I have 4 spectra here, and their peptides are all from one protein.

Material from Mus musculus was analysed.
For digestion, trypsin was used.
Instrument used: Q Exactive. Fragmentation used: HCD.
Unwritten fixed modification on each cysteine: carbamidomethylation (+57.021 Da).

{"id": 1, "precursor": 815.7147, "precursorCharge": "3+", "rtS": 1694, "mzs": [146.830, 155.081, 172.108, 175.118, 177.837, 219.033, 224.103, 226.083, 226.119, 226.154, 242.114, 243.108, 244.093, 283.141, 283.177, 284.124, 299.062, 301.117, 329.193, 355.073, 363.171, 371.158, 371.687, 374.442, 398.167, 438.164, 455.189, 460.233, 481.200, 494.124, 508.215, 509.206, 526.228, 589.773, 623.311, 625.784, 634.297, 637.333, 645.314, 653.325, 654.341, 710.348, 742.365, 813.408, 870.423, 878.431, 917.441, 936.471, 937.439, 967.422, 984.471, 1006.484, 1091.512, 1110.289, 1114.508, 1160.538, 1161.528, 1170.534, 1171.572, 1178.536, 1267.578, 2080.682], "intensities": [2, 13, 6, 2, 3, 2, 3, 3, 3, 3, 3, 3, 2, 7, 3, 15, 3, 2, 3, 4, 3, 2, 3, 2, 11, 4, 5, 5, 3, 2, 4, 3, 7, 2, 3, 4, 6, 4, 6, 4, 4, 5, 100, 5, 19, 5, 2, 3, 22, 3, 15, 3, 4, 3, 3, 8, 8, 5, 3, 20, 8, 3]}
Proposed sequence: GDAGPAGPKGEPGSPGENGAPGQMGPR (very high, 98%)
Matched peaks: 155.081 -> int GP, 175.118 -> y1, 224.103 -> int PGS-H2O, 226.083 -> b3-H2O, 226.119 -> int AGP, 226.154 -> int PK, 242.114 -> int PGS, 243.108 -> int NGA, 244.093 -> b3, 283.141 -> int PGQ, 283.177 -> int GPK, 284.124 -> int GEP, 301.117 -> b4, 329.193 -> y3, 363.171 -> y7-NH3++, 371.158 -> int EPGS, 371.687 -> y7++, 398.167 -> b5, 455.189 -> int PGENG, 460.233 -> y4, 508.215 -> b7-H2O, 526.228 -> b7, 589.773 -> b14++, 625.784 -> y13-NH3++, 634.297 -> y13++, 645.314 -> y6, 742.365 -> y7, 813.408 -> y8, 870.423 -> y9, 937.439 -> b11, 984.471 -> y10, 1091.512 -> b13, 1160.538 -> b14-H2O, 1161.528 -> b14-NH3, 1170.534 -> y12, 1178.536 -> b14, 1267.578 -> y13

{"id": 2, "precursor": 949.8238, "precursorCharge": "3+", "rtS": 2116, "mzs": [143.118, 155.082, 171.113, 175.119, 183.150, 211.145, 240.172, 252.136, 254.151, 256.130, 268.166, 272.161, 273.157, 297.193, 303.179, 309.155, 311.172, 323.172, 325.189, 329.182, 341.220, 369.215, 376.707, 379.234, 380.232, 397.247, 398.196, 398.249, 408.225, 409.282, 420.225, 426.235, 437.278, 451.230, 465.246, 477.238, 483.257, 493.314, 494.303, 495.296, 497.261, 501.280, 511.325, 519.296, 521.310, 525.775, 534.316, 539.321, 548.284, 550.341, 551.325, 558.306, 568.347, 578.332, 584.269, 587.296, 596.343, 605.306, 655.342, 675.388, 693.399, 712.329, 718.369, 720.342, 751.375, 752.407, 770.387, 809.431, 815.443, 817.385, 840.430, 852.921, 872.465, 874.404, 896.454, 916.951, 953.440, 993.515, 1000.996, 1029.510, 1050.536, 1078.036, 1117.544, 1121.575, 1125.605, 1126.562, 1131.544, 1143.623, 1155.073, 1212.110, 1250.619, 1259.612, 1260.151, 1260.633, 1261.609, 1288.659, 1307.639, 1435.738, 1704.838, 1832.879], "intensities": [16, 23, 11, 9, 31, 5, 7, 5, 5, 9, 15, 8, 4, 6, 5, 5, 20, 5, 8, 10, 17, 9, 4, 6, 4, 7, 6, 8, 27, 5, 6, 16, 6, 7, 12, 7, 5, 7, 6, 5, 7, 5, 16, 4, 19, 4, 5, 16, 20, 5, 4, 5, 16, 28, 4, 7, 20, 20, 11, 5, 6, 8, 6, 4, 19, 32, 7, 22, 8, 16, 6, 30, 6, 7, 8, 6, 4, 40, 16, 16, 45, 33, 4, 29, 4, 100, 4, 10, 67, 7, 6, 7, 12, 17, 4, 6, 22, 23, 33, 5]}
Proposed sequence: GLTGPIGPPGPAGAPGDKGEAGPSGPPGPTGAR (very high, 99%)
Matched peaks: 143.118 -> a2, 155.082 -> int GP, 171.113 -> b2, 175.119 -> y1, 183.150 -> int PI-CO, 211.145 -> int PI, 252.136 -> int GPP, 254.151 -> b3-H2O, 256.130 -> int TGP, 268.166 -> int GPI, 272.161 -> b3, 303.179 -> y3, 309.155 -> int GPPG, 311.172 -> b4-H2O, 323.172 -> int PGPA, 325.189 -> int GPIG, 329.182 -> b4, 369.215 -> int LTGP, 376.707 -> y8++, 408.225 -> b5-H2O, 420.225 -> int PPGPA, 426.235 -> b5, 451.230 -> int PGPAGA, 497.261 -> y11++, 501.280 -> y5, 511.325 -> a6, 519.296 -> int PIGPPG, 521.310 -> b6-H2O, 525.775 -> y12++, 539.321 -> b6, 558.306 -> y6, 568.347 -> a7, 578.332 -> b7-H2O, 584.269 -> int PGDKGE, 596.343 -> b7, 675.388 -> b8-H2O, 693.399 -> b8, 718.369 -> y16++, 752.407 -> y8, 809.431 -> y9, 852.921 -> y19++, 896.454 -> y10, 916.951 -> y21++, 993.515 -> y11, 1000.996 -> y23++, 1029.510 -> y24++, 1050.536 -> y12, 1078.036 -> y25++, 1121.575 -> y13, 1125.605 -> b14-H2O, 1126.562 -> y26++, 1143.623 -> b14, 1155.073 -> y27++, 1250.619 -> y14, 1260.151 -> y29++, 1288.659 -> y30++, 1307.639 -> y15, 1435.738 -> y16, 1704.838 -> y19

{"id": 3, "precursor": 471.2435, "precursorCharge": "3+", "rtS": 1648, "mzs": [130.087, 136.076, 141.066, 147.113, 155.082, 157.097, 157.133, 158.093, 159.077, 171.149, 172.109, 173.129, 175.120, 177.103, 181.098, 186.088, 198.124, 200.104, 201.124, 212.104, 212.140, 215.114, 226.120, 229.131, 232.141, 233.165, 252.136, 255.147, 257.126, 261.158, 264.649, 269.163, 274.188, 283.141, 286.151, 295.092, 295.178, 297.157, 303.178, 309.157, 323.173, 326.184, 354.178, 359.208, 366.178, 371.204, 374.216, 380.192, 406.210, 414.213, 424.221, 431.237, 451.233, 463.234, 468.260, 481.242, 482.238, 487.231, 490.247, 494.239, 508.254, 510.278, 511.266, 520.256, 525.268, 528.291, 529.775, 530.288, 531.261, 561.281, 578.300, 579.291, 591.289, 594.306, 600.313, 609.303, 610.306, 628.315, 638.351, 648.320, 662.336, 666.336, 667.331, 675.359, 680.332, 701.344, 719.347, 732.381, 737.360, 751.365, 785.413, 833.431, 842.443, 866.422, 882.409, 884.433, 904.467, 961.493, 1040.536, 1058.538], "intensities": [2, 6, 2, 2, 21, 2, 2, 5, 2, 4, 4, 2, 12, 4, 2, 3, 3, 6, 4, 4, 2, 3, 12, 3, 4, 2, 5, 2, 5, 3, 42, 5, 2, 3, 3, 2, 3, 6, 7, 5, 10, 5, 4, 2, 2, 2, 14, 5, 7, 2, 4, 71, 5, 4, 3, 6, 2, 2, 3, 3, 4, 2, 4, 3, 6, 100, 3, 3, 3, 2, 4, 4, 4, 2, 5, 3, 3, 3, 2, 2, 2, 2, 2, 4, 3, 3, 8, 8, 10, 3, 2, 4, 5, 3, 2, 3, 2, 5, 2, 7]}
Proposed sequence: GAAGPPGATGFPGAAGR (very high, 99%)
Matched peaks: 141.066 -> int TG-H2O, 155.082 -> int GP, 158.093 -> y1-NH3, 159.077 -> int TG, 172.109 -> a3, 175.120 -> y1, 200.104 -> b3, 215.114 -> y2-NH3, 226.120 -> int AGP, 229.131 -> a4, 232.141 -> y2, 252.136 -> int GPP, 257.126 -> b4, 264.649 -> y6++, 286.151 -> y3-NH3, 297.157 -> int AAGP, 303.178 -> y3, 309.157 -> int GPPG, 323.173 -> int AGPP, 326.184 -> a5, 354.178 -> b5, 374.216 -> y4, 414.213 -> y5-NH3, 424.221 -> int PPGAT, 431.237 -> y5, 451.233 -> b6, 481.242 -> y11++, 490.247 -> b7-H2O, 508.254 -> b7, 511.266 -> y6-NH3, 528.291 -> y6, 529.775 -> y12++, 531.261 -> int PGATGF, 561.281 -> b8-H2O, 578.300 -> y13++, 579.291 -> b8, 675.359 -> y7, 680.332 -> b9, 719.347 -> b10-H2O, 732.381 -> y8, 737.360 -> b10, 833.431 -> y9, 866.422 -> b11-H2O, 884.433 -> b11, 904.467 -> y10, 961.493 -> y11, 1040.536 -> y12-H2O, 1058.538 -> y12

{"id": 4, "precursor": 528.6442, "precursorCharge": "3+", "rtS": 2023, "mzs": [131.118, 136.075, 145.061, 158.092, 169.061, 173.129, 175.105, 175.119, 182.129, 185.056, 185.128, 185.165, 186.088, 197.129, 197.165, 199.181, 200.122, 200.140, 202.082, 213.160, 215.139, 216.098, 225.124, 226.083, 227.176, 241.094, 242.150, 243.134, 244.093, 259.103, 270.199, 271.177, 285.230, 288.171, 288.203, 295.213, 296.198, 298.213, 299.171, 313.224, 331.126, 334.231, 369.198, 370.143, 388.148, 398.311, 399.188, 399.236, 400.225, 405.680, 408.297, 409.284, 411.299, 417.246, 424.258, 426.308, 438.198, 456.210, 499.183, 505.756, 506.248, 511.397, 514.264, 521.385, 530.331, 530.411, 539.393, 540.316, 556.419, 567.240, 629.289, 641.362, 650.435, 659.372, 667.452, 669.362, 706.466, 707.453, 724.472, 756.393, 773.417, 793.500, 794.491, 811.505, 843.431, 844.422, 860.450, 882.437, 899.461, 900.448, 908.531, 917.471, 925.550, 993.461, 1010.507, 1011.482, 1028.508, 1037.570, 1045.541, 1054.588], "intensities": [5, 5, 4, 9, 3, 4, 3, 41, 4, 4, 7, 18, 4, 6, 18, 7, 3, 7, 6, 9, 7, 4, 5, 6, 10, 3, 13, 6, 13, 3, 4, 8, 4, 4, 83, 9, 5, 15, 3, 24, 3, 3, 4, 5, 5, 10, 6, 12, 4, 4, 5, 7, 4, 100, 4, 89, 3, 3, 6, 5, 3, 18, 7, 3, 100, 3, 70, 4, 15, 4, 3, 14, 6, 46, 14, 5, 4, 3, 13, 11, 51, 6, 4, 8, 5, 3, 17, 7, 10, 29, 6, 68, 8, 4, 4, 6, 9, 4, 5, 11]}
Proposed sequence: KALLLQGSNEIELR (very high, 99%)
Matched peaks: 145.061 -> int GS, 158.092 -> y1-NH3, 175.119 -> y1, 182.129 -> b2-H2O, 185.128 -> int AL, 186.088 -> int QG, 199.181 -> int LL-CO, 200.122 -> y3-H2O++, 200.140 -> b2, 202.082 -> int SN, 215.139 -> int EI-CO, 216.098 -> int NE-CO, 225.124 -> int EI-H2O, 226.083 -> int NE-H2O, 227.176 -> int LL, 241.094 -> int GSN-H2O, 242.150 -> int LQ, 243.134 -> int EI, 244.093 -> int NE, 259.103 -> int GSN, 270.199 -> b5++, 271.177 -> y2-NH3, 285.230 -> a3, 288.203 -> y2, 295.213 -> b3-H2O, 296.198 -> b3-NH3, 298.213 -> int ALL, 299.171 -> int LQG, 313.224 -> b3, 331.126 -> int SNE, 334.231 -> b6++, 388.148 -> int GSNE, 398.311 -> a4, 399.236 -> y3-H2O, 408.297 -> b4-H2O, 409.284 -> b4-NH3, 411.299 -> int ALLL, 417.246 -> y3, 426.308 -> b4, 511.397 -> a5, 514.264 -> y9-H2O++, 521.385 -> b5-H2O, 530.331 -> y4, 539.393 -> b5, 641.362 -> y5-H2O, 659.372 -> y5, 667.452 -> b6, 706.466 -> b7-H2O, 707.453 -> b7-NH3, 724.472 -> b7, 756.393 -> y6-NH3, 773.417 -> y6, 793.500 -> b8-H2O, 811.505 -> b8, 860.450 -> y7, 899.461 -> y8-H2O, 900.448 -> y8-NH3, 917.471 -> y8, 925.550 -> b9, 1028.508 -> y9-NH3, 1037.570 -> b10-NH3, 1054.588 -> b10

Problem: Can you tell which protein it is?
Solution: Collagen alpha-1(I) chain (Col1a1, P11087).

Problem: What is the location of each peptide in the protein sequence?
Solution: GDAGPAGPKGEPGSPGENGAPGQMGPR (267-293), GLTGPIGPPGPAGAPGDKGEAGPSGPPGPTGAR (753-785), GAAGPPGATGFPGAAGR (855-871), KALLLQGSNEIELR (1375-1388).

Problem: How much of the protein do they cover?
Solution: They account for 91 of the protein's 1453 residues (6%).